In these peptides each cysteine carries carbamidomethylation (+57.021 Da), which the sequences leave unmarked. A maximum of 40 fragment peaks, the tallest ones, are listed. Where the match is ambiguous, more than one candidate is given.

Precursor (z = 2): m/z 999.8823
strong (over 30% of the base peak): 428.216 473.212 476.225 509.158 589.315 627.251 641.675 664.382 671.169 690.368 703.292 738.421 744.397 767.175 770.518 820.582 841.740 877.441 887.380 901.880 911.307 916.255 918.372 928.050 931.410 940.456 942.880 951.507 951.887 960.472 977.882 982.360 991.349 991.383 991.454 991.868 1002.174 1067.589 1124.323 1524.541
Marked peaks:
476.23	y3 +WDR
589.32	y4 +L
690.37	y5 +T
509.16	b3 +HQY[Phospho]
991.38	prec-NH3^2
ID: HQY[Phospho]Y[Phospho]NQEWTLWDR
Probability: 0.85
PTMs: phosphorylation on Y3 and phosphorylation on Y4
Molecular formula: C85H113N23O30P2
Calculated monoisotopic mass: 1997.7499 Da
Precursor error: +0.1 ppm
Bonds covered: 4 of 12
Source protein: Ubiquitin-like modifier-activating enzyme 1 (UBA1, P22314)
Protein positions: 945-957
Organism: Homo sapiens
Precursor neutral mass: 1997.750 Da
Stretches of unproven order: H1-Y3, Y4-W8, W11-R13

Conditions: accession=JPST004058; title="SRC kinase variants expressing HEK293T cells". The specimen is from Homo sapiens. Experimental condition: strain: HEK293T; material: cell lysate; extract: TiO2 phosphopeptide enrichment. The proteins underwent trypsin digestion.